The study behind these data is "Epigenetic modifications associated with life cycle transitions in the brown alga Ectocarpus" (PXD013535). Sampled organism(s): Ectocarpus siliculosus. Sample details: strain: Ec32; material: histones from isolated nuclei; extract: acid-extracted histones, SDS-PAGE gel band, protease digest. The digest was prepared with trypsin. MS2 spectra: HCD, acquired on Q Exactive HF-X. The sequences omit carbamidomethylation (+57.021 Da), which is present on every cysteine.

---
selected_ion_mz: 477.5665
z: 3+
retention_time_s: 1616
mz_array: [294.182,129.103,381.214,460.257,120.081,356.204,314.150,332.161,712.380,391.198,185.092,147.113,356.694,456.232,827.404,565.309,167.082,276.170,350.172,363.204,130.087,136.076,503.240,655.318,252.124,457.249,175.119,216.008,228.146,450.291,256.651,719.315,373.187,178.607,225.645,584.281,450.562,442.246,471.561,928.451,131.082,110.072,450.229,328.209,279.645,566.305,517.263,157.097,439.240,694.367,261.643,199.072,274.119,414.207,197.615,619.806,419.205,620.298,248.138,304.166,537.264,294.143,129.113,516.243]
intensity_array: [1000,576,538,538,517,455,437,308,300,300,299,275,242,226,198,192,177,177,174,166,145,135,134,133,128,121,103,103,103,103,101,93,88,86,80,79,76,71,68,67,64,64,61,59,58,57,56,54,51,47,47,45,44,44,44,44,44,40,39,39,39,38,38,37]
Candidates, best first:
#1 RAQM[Oxidation]TDFDRFK (0.99)
Modified residues: oxidation on M4; Calculated mass: 1429.6772 Da; Bonds covered: 9 of 10; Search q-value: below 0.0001
Annotation: 147.113 = y1+ +K | 294.182 = y2+ +F | 225.645 = y3++ +R | 565.309 = y4+ +D | 712.380 = y5+ +F | 356.694 = y5++ | 827.404 = y6+ +D | 414.207 = y6++ | 928.451 = y7+ +T | 228.146 = b2+ +RA | 356.204 = b3+ +Q | 178.607 = b3++ | 503.240 = b4+ +M[Oxidation] | 252.124 = b4++ | 719.315 = b6+ +TD | 129.103 = y1-H2O+ | 130.087 = y1-NH3+ | 276.170 = y2-H2O+ | 694.367 = y5-H2O+ | 439.240 = b4-CH4SO+ | 655.318 = b6-CH4SO+ | 129.113 = a1+ | 328.209 = a3+ | 456.232 = prec-CH4SO+++ | 471.561 = prec-H2O+++ | 419.205 = int. FDR | 120.081 = imm. F